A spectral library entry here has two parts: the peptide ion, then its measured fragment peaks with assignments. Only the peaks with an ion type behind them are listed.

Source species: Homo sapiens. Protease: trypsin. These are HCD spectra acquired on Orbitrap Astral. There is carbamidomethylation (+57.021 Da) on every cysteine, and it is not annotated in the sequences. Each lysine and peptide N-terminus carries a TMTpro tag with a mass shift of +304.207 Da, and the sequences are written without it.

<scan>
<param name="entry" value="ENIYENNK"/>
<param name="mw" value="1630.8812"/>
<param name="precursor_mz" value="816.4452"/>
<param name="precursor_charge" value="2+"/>
<mass>305.211 434.254 451.324 520.301 548.296 661.379 679.406 808.441 971.508</mass>
<int>51 49 36 30 100 60 42 56 23</int>
<ann>"intact tag" "b1" "y1" "a2" "b2" "b3" "y3" "y4" "y5"</ann>
</scan>
Assignment confidence: very high